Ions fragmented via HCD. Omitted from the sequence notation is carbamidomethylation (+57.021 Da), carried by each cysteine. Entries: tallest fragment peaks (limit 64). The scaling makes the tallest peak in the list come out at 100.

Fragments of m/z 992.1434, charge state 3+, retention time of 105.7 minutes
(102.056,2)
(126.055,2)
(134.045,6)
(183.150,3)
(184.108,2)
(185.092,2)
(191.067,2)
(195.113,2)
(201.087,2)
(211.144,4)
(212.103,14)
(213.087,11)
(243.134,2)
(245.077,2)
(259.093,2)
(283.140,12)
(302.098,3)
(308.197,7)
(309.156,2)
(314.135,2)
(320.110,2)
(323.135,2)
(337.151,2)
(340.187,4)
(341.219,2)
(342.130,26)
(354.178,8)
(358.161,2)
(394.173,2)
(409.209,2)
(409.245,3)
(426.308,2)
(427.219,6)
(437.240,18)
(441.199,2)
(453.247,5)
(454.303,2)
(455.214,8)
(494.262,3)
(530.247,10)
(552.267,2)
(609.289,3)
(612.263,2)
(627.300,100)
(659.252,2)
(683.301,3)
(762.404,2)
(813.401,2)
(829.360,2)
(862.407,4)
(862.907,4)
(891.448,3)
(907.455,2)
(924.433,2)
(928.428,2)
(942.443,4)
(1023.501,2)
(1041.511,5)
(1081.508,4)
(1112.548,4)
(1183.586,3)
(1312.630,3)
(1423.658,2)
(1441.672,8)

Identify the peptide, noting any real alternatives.
LGLGIDEDEVAAEEPNAAVPDEIPPLEGD, secure

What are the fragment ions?
134.05 y1
191.07 y2
320.11 y3
530.25 y5
627.30 y6
1081.51 y10
341.22 b4
454.30 b5
813.40 b8
942.44 b9
1041.51 b10
1112.55 b11
1183.59 b12
1312.63 b13
1441.67 b14
302.10 y3-H2O
609.29 y6-H2O
924.43 b9-H2O
1023.50 b10-H2O
1423.66 b14-H2O
426.31 a5
183.15 internal-IP-CO
184.11 internal-PN-CO
185.09 internal-PD-CO
195.11 internal-PP
201.09 internal-AE
211.14 internal-IP
212.10 internal-PN
213.09 internal-PD
243.13 internal-EI
245.08 internal-DE
259.09 internal-EE
283.14 internal-PNA
308.20 internal-IPP
340.19 internal-EIP
342.13 internal-PDE
354.18 internal-PNAA
358.16 internal-IDE
437.24 internal-EIPP
441.20 internal-VPDE
453.25 internal-PNAAV
455.21 internal-PDEI
494.26 internal-PPLEG
552.27 internal-PDEIP
102.06 imm(E)

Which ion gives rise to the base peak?
The m/z 627.300 peak is y6, meaning the last 6 residues (PPLEGD), charge 1+.

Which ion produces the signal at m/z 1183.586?
What appears at m/z 1183.586 is b12, namely the first 12 residues (LGLGIDEDEVAA), charge 1+.

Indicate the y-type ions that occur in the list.
y1, y2, y3, y5, y6 and y10.